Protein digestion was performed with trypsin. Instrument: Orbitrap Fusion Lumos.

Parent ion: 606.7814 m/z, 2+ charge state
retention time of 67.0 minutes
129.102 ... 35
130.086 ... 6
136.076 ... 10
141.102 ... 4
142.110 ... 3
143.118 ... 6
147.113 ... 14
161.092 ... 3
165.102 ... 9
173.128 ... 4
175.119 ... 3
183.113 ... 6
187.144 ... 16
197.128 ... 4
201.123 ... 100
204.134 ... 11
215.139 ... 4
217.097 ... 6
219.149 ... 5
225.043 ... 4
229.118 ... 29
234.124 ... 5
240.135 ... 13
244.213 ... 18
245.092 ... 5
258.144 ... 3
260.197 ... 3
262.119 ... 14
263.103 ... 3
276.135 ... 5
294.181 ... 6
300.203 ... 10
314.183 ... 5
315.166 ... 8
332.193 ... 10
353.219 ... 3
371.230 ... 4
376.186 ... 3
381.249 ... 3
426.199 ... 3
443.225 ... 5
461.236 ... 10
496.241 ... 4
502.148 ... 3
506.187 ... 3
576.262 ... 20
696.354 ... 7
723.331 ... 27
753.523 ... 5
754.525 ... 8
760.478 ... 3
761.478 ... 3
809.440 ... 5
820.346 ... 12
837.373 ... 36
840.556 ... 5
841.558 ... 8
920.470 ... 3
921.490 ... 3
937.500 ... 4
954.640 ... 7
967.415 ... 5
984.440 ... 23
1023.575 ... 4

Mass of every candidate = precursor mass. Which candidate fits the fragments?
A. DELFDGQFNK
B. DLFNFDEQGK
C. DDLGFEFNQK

The peptide is DLFNFDEQGK (B). The b and y ions that match come to 1 for A, 10 for B and 1 for C.

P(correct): 0.99
Identified fragments:
129.10,y1-H2O
130.09,y1-NH3
147.11,y1
201.12,a2
204.13,y2
229.12,b2
234.12,int FN-CO
262.12,int FN
263.10,int FD
314.18,y3-H2O
315.17,y3-NH3
332.19,y3
376.19,b3
443.23,y4-H2O
461.24,y4
506.19,int NFDE
576.26,y5
723.33,y6
820.35,y7-NH3
837.37,y7
967.42,y8-NH3
984.44,y8